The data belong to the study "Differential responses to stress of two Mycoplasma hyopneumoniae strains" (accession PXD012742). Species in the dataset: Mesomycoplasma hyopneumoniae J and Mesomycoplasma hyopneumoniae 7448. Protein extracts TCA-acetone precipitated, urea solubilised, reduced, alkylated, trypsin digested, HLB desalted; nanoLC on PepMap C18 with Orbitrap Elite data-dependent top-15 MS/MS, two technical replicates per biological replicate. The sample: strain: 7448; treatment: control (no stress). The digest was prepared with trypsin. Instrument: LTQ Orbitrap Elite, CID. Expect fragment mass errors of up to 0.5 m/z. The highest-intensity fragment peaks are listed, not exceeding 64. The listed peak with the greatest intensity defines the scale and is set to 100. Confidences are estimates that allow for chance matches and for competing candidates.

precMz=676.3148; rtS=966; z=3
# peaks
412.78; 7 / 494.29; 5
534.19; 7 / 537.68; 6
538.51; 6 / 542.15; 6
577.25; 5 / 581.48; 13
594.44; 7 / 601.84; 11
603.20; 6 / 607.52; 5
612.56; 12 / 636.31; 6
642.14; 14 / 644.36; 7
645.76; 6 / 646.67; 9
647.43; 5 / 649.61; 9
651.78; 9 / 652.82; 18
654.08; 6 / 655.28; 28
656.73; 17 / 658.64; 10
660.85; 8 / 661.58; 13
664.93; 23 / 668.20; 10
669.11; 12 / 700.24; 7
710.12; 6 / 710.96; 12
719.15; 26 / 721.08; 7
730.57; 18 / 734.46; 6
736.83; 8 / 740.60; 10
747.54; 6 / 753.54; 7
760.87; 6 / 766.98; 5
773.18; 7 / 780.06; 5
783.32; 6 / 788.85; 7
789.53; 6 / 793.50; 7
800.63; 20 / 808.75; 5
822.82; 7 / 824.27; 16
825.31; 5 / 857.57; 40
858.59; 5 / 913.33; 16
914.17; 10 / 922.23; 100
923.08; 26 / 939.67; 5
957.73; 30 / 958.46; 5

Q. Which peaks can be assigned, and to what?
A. [(494.29, "y8^2"), (581.48, "y10^2"), (655.28, "y11^2"), (719.15, "y12^2 or b6"), (800.63, "y13^2"), (824.27, "y7"), (825.31, "y7 M+1"), (857.57, "y14^2"), (922.23, "y15^2"), (957.73, "y16^2")]

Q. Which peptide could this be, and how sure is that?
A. LAENYQFSSYPNQHNSK
Estimated probability: 99%